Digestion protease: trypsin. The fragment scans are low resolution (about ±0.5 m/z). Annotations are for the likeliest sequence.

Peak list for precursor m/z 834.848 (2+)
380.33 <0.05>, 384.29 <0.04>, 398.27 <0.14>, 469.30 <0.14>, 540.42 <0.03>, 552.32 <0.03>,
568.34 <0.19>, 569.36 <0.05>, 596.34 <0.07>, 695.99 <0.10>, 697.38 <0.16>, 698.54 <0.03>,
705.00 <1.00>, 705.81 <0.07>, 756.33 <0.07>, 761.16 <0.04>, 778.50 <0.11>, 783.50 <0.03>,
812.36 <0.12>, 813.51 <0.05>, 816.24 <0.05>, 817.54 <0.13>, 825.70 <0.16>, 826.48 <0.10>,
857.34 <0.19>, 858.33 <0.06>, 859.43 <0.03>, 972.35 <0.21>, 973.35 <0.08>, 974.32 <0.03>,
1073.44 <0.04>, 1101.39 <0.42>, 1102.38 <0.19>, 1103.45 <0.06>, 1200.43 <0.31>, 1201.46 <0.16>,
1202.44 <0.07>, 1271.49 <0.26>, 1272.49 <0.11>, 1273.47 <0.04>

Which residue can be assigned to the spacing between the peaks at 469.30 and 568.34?
The two peaks differ by 99.04; this matches valine (V), residue mass 99.07.

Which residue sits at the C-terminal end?
Arginine [R].

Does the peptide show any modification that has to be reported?
Yes, it bears carbamidomethylation on C9, carbamidomethylation on C10 and carbamidomethylation on C11.

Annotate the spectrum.
y11++ = 705.00; y8+ = 1101.39; y9+ = 1200.43; y10+ = 1271.49; y7+ = 972.35; b5+ = 568.34; y8+ iso1 = 1102.38; y6+ = 857.34; precursor-H2O++ = 825.70; y9+ iso1 = 1201.46; b6+ = 697.38; b3+ = 398.27; b4+ = 469.30; b7+ = 812.36; y12++ = 778.50; y10+ iso1 = 1272.49; y11-H2O++ = 695.99; y7+ iso1 = 973.35; y4+ = 596.34; y5+ = 756.33; y6+ iso1 = 858.33; b3-H2O+ = 380.33; b7+ iso1 = 813.51; b5+ iso1 = 569.36; b9+ = 1073.44; a5+ = 540.42; b6+ iso1 = 698.54

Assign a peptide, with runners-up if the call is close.
IFHAVEDTC[Carbamidomethyl]C[Carbamidomethyl]C[Carbamidomethyl]TR, near certain

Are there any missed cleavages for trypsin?
Zero.

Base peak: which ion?
What appears at m/z 705.00 is y11++, namely the last 11 residues (HAVEDTCCCTR), charge 2+.

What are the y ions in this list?
y4, y5, y6, y7, y8, y9, y10, y11 and y12.